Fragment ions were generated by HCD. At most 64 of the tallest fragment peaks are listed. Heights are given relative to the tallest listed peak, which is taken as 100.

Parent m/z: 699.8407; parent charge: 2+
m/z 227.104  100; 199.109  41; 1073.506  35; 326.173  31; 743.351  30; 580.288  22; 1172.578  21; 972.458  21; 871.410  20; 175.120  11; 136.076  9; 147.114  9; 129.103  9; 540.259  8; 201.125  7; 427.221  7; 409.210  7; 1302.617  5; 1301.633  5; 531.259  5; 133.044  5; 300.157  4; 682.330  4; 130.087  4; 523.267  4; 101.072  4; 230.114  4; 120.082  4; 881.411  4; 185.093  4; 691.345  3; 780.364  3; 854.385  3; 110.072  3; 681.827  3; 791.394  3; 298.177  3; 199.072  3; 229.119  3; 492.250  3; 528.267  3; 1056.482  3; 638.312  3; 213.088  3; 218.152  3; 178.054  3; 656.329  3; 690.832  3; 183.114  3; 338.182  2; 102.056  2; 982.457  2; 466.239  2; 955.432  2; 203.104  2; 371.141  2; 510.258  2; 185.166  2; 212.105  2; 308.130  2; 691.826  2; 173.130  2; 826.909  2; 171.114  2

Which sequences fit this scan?
* PEVTTQYGGQYR - high, 99%

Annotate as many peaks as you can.
101.07: Q immonium; 102.06: E immonium; 136.08: Y immonium; 173.13: internal-VT-CO; 175.12: y1; 183.11: internal-VT-H2O; 185.09: internal-TT-H2O; 199.11: a2; 201.13: internal-VT; 203.10: internal-TT; 212.11: internal-TQ-H2O; 227.10: b2; 229.12: internal-EV; 230.11: internal-TQ; 298.18: a3; 326.17: b3; 338.18: y2; 409.21: b4-H2O; 427.22: b4; 466.24: y3; 510.26: b5-H2O; 523.27: y4; 528.27: b5; 580.29: y5; 638.31: b6-H2O; 656.33: b6; 690.83: parent-H2O 2+; 743.35: y6; 854.39: y7-NH3; 871.41: y7; 955.43: y8-NH3; 972.46: y8; 1056.48: y9-NH3; 1073.51: y9; 1172.58: y10

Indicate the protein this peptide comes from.
Acylamino-acid-releasing enzyme (APEH, P13798), residues 33 to 44.

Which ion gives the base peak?
You are looking at b2 at m/z 227.104, which corresponds to the first 2 residues (PE), charge 1+.